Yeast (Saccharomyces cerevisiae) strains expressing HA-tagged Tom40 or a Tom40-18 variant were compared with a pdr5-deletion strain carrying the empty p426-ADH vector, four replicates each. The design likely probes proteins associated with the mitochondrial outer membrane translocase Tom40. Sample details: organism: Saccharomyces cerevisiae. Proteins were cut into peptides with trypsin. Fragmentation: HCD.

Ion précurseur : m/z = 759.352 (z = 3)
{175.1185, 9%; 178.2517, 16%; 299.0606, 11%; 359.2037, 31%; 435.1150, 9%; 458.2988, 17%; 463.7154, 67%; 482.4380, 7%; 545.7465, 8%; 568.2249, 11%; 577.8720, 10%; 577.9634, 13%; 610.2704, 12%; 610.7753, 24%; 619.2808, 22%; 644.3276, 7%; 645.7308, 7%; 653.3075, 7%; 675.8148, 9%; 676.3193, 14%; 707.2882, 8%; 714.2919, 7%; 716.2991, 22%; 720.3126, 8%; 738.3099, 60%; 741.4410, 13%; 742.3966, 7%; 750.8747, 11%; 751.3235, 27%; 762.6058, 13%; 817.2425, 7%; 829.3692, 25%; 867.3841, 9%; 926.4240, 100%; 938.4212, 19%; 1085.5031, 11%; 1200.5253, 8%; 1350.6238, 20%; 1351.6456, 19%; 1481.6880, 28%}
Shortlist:
1. EQDKGHIGDQELPPEEDPSR	90%
Modified residues: none
Theoretical neutral mass: 2275.0353 Da
Share of listed intensity explained: 45%
Bond coverage: 5 of 19
What each peak is: 175.1185 (y1), 359.2037 (y3), 463.7154 (y8^2), 545.7465 (b10-H2O^2), 568.2249 (int(PPEED)), 610.2704 (b11-H2O^2), 619.2808 (b11^2), 675.8148 (b12^2), 676.3193 (b12^2 M+1), 829.3692 (y7), 926.4240 (y8), 1350.6238 (b12)